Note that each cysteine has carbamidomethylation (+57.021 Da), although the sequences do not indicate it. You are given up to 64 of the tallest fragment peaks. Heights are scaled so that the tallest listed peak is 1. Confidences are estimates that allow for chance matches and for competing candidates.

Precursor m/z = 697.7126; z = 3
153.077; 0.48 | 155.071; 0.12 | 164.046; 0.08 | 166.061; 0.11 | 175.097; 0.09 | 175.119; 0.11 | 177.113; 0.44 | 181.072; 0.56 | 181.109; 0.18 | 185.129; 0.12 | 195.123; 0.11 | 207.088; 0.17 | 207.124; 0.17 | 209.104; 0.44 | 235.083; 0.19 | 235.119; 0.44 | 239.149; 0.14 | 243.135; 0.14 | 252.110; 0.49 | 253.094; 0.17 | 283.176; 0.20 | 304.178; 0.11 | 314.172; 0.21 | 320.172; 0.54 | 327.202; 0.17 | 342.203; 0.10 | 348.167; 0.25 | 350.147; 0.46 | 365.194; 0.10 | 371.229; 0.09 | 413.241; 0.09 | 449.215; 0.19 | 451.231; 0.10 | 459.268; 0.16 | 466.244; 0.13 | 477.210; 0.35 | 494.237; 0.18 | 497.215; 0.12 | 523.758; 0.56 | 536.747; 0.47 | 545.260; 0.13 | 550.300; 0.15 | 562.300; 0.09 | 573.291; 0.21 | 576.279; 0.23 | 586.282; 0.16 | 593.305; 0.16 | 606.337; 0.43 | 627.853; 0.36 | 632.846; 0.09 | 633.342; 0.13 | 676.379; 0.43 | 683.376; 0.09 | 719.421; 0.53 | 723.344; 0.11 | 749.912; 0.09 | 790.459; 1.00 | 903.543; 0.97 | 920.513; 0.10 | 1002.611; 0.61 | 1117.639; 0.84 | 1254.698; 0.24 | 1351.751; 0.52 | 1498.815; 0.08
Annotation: 175.119 = y1+, 459.268 = y4+, 606.337 = y5+, 719.421 = y6+, 790.459 = y7+, 903.543 = y8+, 1002.611 = y9+, 1117.639 = y10+, 1254.698 = y11+, 627.853 = y11++, 1351.751 = y12+, 676.379 = y12++, 1498.815 = y13+, 749.912 = y13++, 920.513 = y16++, 181.072 = b1+, 252.110 = b2+, 365.194 = b3+, 494.237 = b4+, 593.305 = b5+, 545.260 = b9++, 153.077 = a1+, 466.244 = a4+, 185.129 = internal-AL, 207.124 = internal-PH-CO, 235.119 = internal-PH, 243.135 = internal-LE, 253.094 = internal-HD, 314.172 = internal-ALE, 342.203 = internal-LEV, 350.147 = internal-PHD, 413.241 = internal-ALEV, 449.215 = internal-PHDV, 497.215 = internal-FPHD, 562.300 = internal-PHDVL, 633.342 = internal-PHDVLA
Candidates:
1) [Carbamyl]-HALEVFPHDVLALFNLGR (confidence 0.85)
PTMs: carbamylation on the N-terminus; Theoretical neutral mass: 2090.1061 Da; Precursor mass error: +4.7 ppm; Intensity explained: 65%; Backbone bonds with an ion: 15 of 17; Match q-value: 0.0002; Protein match: Uncharacterized protein (NITINOP_3300, A0A0S4KY70); Order not fixed by the main ion series: N15-G17

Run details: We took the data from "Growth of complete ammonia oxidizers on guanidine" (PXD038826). Taxon: Candidatus Nitrospira inopinata. Digestion of the proteins employed trypsin. Setup: Q Exactive HF, HCD.